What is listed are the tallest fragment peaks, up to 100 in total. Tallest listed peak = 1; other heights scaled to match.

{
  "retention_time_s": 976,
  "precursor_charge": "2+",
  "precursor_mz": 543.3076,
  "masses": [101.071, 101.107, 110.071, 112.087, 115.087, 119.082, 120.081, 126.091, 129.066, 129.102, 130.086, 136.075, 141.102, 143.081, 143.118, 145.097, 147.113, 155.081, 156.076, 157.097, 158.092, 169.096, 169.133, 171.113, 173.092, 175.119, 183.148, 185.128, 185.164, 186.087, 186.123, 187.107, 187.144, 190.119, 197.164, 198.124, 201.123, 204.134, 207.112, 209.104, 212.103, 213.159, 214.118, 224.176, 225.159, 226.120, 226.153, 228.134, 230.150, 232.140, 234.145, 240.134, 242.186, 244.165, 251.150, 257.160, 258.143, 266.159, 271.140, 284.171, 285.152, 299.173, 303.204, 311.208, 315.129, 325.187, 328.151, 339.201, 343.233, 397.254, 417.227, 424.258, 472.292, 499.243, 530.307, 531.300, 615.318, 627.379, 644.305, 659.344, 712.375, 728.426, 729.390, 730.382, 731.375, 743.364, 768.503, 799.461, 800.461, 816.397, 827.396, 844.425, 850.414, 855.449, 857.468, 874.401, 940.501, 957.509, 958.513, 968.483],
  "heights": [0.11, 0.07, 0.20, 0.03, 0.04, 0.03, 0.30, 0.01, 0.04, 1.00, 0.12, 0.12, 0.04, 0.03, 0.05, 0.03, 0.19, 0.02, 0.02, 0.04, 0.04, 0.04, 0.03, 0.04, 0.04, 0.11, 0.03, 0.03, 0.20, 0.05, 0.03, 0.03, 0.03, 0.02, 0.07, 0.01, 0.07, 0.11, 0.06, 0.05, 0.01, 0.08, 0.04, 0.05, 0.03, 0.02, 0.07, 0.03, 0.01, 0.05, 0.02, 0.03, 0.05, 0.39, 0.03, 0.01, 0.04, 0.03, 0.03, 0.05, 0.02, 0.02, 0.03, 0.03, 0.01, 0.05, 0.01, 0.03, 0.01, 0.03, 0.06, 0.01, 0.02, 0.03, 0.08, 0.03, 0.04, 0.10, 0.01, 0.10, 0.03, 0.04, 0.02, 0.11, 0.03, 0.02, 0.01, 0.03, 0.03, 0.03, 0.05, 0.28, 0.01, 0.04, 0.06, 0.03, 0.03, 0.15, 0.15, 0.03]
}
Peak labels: 175.12 -> y_1, 232.14 -> y_2, 530.31 -> y_5, 659.34 -> y_6, 730.38 -> y_7, 844.43 -> y_8, 957.51 -> y_9, 242.19 -> b_2, 158.09 -> y_1-NH3, 712.38 -> y_7-H2O, 827.40 -> y_8-NH3, 224.18 -> b_2-H2O, 225.16 -> b_2-NH3, 339.20 -> b_3-NH3, 101.11 -> a_1, 112.09 -> imm. R-NH3, 958.51 -> y_9 isotope
ID: KLNAEIANGR [50%] / KLNAELANGR [50%]

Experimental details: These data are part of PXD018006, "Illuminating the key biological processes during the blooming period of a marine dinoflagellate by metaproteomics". Sample organism: Prorocentrum donghaiense. Sample conditions: material: cells (field phytoplankton); setting: coastal sea, dinoflagellate bloom area; extract: tryptic peptides, high-pH reversed-phase fraction. The sample was digested using trypsin. The fragmentation method was HCD, and the measurements were made on Q Exactive HF.